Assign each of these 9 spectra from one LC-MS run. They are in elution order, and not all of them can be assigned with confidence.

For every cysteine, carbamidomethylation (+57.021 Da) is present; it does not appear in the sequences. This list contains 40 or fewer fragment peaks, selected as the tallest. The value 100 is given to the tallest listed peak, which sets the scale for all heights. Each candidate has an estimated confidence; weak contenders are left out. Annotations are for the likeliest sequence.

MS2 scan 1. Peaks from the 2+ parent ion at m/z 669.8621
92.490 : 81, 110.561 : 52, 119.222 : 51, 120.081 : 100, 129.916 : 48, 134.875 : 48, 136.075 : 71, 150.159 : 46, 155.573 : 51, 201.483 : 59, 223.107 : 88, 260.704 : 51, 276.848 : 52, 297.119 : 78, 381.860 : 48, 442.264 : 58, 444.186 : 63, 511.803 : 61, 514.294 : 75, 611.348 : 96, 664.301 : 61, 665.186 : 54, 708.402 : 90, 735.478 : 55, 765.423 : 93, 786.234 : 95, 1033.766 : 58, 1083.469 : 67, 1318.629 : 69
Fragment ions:
y5	514.29
y6 +P	611.35
y7 +P	708.40
y8 +G	765.42
b4-17	297.12
b5-17	444.19
imm(F)	120.08
Peptide call: QAGGFLGPPPQAAK, highly likely, 90%
Modified residues: none
Molecular formula: C61H95N17O17
Share of listed intensity explained: 31%
Protein match: Calcium load-activated calcium channel (TMCO1, A0A671UXZ5)
Species: Sparus aurata
Precursor neutral mass: 1337.710 Da

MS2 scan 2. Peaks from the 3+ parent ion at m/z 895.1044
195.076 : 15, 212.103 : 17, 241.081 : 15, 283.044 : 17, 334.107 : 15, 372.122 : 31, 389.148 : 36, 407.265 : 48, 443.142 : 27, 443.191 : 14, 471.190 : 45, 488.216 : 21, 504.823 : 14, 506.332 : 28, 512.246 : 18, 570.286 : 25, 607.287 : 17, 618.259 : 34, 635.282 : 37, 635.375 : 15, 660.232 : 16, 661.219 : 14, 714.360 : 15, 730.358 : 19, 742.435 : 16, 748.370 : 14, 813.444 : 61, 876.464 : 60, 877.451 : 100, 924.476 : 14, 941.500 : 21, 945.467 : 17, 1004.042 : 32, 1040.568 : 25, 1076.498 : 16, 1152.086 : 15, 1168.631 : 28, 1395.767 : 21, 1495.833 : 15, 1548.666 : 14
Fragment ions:
y7	813.44
y8 +Q	941.50
y9 +V	1040.57
y10 +Q	1168.63
y12 +NI	1395.77
y8-17	924.48
b2-17	241.08
b4-17	443.14
b6-18	660.23
b6-17	661.22
internal SDM	334.11
internal PSNNV	512.25
internal PTENK	570.29
Peptide call: QESDMSPSNNVVNIQVQPTENKPK, about even, 60%; alternatively something unlisted, about even, 40%
Precursor neutral mass: 2682.291 Da

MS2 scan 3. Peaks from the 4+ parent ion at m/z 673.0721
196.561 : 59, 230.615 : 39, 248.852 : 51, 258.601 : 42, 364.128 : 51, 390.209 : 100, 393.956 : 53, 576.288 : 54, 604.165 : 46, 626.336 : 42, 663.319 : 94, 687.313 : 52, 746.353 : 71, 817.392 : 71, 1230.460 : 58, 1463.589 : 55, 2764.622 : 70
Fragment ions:
y4	390.21
y5 +W	576.29
y6 +S	663.32
y13^2+	687.31
b6	746.35
b7 +A	817.39
Peptide call: NSRQPYAVSELAGHQTSAESWGTGR, highly likely, 90%
Modified residues: none
Molecular formula: C113H173N37O40
Share of listed intensity explained: 44%
Protein match: Ribosomal protein L4 (RPL4, A0A671VF19)
Species: Sparus aurata
Precursor neutral mass: 2688.259 Da

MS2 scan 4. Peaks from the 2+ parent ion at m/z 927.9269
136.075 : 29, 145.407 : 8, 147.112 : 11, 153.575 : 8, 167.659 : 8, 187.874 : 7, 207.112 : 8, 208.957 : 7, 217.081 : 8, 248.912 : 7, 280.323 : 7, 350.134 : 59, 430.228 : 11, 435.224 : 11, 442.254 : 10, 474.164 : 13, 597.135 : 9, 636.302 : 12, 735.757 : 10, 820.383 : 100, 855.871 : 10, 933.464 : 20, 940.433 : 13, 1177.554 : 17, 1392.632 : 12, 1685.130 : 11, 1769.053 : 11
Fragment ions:
y1 +K	147.11
y5	636.30
y7 +PS	820.38
y8 +L	933.46
y12	1392.63
b3 +YAD	350.13
a2	207.11
internal TD	217.08
internal PSCE	474.16
imm(Y)	136.08
Peptide call: YADLTDDQLPSCESLK, highly likely, 90%
Modified residues: only the fixed ones
Molecular formula: C78H123N19O31S
Share of listed intensity explained: 62%
Protein match: Phosphoglycerate mutase (pgam1b, A0A671TEY4)
Species: Sparus aurata
Precursor neutral mass: 1853.839 Da

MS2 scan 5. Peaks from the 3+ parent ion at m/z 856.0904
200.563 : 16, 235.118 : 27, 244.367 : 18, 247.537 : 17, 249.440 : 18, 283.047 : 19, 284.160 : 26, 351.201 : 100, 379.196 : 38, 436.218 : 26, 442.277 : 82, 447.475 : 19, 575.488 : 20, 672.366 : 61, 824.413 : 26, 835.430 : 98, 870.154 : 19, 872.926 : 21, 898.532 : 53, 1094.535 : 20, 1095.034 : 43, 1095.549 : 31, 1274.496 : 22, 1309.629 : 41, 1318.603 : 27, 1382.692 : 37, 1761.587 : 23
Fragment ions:
y4	442.28
y6 +TE	672.37
y7 +Y	835.43
y12	1382.69
y14^2+ +HQ	824.41
y20^2+	1094.54
b4	379.20
b5 +G	436.22
a4	351.20
internal PH	235.12
y20^2+ iso1	1095.03
Peptide call: (-17.03)-QPGIGGEVTPHQDATFLYTEPLGR, highly likely, 90%
Modified residues: cyclisation to pyroglutamate on the N-terminus
Molecular formula: C115H172N30O37
Share of listed intensity explained: 59%
Protein match: Phytanoyl-CoA dioxygenase domain-containing protein 1 (PHYHD1, A0A671W6S3)
Species: Sparus aurata
Precursor neutral mass: 2565.249 Da

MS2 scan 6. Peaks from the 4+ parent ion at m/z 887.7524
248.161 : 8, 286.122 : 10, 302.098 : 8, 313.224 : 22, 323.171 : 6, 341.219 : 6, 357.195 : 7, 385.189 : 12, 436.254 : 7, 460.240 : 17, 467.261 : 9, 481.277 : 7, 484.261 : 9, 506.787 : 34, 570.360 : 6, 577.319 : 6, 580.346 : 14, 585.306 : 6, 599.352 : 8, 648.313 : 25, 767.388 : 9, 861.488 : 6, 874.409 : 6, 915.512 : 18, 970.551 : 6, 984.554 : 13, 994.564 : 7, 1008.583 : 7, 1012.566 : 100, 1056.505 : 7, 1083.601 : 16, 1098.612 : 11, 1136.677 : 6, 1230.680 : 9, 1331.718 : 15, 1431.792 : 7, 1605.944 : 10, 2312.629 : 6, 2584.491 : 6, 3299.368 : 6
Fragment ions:
y5	577.32
y8 +PQL	915.51
y9 +P	1012.57
y9^2+	506.79
y10 +A	1083.60
y11 +F	1230.68
y12 +T	1331.72
b4	341.22
b17	1605.94
y9-18	994.56
b6-18	481.28
b7-18	580.35
a4	313.22
internal PGM	286.12
internal PPQ	323.17
internal PGMV	385.19
internal PPQL	436.25
internal PGMVV	484.26
internal PGMVVT	585.31
Peptide call: IGGIGTVPVGRVETGVLKPGMVVTFAPPQLTTEVK, about even, 60%; alternatively something unlisted, about even, 40%
Precursor neutral mass: 3546.980 Da

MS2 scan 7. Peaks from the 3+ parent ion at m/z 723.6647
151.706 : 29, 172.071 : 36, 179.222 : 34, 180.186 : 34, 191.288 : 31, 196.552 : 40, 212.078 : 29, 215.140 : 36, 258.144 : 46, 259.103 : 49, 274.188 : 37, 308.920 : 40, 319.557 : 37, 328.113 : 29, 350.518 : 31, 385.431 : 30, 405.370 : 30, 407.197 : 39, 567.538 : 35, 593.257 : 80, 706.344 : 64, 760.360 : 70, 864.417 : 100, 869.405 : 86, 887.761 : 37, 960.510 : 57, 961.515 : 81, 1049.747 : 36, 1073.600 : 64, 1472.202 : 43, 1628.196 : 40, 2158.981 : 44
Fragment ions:
y3 +MEK	407.20
y5 +GE	593.26
y6 +L	706.34
y7 +Y	869.41
y14^2+	864.42
y2-18	258.14
internal PDD	328.11
internal PRDYID	760.36
Peptide call: NPDDPRDYIDVYLGEMEK, highly likely, 90%
Modified residues: none
Molecular formula: C94H141N23O34S
Share of listed intensity explained: 35%
Protein match: Cytochrome P450, family 2, subfamily AD, polypeptide 3 (LOC115592005, A0A671VXF0)
Species: Sparus aurata
Precursor neutral mass: 2167.972 Da

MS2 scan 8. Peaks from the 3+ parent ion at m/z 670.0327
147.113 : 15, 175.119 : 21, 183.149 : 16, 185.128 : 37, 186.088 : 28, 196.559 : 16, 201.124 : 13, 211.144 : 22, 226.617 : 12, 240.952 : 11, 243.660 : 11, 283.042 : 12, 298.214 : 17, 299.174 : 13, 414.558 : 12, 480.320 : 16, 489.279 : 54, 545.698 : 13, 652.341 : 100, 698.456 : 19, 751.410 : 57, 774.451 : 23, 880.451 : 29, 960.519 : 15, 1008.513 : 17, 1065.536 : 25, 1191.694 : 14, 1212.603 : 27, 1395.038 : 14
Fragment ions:
y1 +R	175.12
y4 +SNL	489.28
y5 +Y	652.34
y6 +V	751.41
y7 +E	880.45
y8 +Q	1008.51
y9 +G	1065.54
y10 +F	1212.60
b2 +LA	185.13
b3 +I	298.21
internal GQ	186.09
internal SL	201.12
internal IGQ	299.17
Peptide call: LAIIGQSLFGQEVYSNLR, almost certain, 99%
Modified residues: none
Molecular formula: C91H146N24O27
Share of listed intensity explained: 65%
Protein match: 10-formyltetrahydrofolate dehydrogenase (ALDH1L2, A0A671WGF7)
Species: Sparus aurata
Precursor neutral mass: 2007.076 Da

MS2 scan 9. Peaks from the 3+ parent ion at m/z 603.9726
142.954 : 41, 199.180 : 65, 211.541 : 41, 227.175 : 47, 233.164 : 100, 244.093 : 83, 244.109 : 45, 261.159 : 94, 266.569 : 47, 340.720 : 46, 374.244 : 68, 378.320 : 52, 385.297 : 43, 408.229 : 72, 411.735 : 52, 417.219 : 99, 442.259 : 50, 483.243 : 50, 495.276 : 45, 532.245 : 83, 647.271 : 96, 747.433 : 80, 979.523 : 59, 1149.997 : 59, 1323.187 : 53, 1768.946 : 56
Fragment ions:
y3 +NQR	417.22
y4 +D	532.25
y5 +D	647.27
b2 +IL	227.18
b3 +F	374.24
a2	199.18
internal FIF	408.23
Peptide call: ILFIFIDSDVDDNQR, highly likely, 90%
Modified residues: none
Molecular formula: C81H124N20O27
Share of listed intensity explained: 33%
Protein match: Protein disulfide-isomerase (P4HB, A0A671TNP4)
Species: Sparus aurata
Precursor neutral mass: 1808.896 Da

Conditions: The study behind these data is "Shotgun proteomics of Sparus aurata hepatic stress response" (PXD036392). The sample under study is from Sparus aurata. Sample conditions: material: liver; trial: overcrowding; time: 54 days. Protein cleavage by trypsin. Analysis was carried out on Q Exactive.